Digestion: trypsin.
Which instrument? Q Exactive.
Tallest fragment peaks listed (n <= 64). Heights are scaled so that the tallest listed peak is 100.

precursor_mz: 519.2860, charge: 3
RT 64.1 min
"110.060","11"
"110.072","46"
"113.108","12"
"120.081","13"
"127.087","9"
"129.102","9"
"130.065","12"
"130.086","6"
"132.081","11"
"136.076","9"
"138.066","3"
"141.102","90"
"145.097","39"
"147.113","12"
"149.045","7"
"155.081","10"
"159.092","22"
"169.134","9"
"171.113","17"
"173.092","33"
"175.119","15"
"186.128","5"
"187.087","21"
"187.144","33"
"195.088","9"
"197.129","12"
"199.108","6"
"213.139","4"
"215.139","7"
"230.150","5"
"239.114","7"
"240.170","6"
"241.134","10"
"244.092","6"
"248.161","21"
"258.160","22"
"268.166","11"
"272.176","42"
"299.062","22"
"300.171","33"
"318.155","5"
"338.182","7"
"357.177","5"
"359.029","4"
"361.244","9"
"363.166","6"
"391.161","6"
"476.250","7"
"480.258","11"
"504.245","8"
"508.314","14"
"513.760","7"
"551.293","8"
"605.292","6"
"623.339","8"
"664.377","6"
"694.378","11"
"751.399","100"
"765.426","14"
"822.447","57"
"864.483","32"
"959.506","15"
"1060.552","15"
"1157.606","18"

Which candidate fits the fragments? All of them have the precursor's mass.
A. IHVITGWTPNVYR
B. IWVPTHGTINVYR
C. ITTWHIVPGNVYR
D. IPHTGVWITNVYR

IWVPTHGTINVYR, candidate B.

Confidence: 99%
Peak identities: 175.12 -> y1, 338.18 -> y2, 551.29 -> y4, 664.38 -> y5, 765.43 -> y6, 822.45 -> y7, 959.51 -> y8, 480.26 -> y8++, 1060.55 -> y9, 1157.61 -> y10, 300.17 -> b2, 272.18 -> a2, 110.07 -> imm. H, 136.08 -> imm. Y, 159.09 -> imm. W